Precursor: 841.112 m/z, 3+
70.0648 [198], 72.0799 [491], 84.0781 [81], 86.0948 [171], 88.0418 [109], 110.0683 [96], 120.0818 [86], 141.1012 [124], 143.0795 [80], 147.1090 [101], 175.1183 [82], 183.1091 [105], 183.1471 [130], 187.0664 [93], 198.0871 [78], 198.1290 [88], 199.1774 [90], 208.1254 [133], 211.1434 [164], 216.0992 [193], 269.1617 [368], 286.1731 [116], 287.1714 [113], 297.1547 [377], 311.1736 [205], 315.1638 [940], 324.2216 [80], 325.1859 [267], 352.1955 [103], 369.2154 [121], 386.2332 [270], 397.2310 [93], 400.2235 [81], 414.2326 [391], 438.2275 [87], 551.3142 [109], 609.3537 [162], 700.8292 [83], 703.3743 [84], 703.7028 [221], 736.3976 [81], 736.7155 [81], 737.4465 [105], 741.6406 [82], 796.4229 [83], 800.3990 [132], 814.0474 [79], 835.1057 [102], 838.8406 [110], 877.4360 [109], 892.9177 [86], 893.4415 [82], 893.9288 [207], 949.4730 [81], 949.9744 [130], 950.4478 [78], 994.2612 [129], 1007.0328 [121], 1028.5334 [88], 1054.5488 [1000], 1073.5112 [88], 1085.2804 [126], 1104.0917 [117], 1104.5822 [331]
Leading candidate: GASVVPLLGIDVWEHAYYLQYK, 0.90
Modified residues: none
Calculated mass: 2520.3053 Da
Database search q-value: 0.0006
Protein: Superoxide dismutase (L484_011225, W9RUJ9)
Fragment assignments:
ion	m/z
y17(2+)	1054.5488
b4	315.1638
immonium V	72.0799
b5	414.2326
b4-18	297.1547
immonium P	70.0648
b3	216.0992
immonium L/I	86.0948
internal PL	211.1434
internal PLLGID	609.3537
internal PL-28	183.1471
y15(2+) 13C	949.9744
y18(2+)	1104.0917
internal SVV	286.1731
a4	287.1714
y4	551.3142
y6	877.4360
b8	737.4465
precursor-18(3+)	835.1057
y1	147.1090
immonium H	110.0683
y3	438.2275
y14(2+)	892.9177
y10(2+)	700.8292
y15(2+)	949.4730
b3-18	198.0871

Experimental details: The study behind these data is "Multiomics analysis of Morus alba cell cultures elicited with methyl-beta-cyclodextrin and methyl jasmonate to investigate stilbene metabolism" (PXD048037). The specimen is from Morus alba. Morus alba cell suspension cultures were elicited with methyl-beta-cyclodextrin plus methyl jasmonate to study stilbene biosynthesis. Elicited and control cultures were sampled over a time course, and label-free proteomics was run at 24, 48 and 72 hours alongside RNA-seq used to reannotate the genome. Digestion was done with trypsin. Tandem mass spectra were obtained on 6550 iFunnel Q-TOF LC/MS by means of CID fragmentation.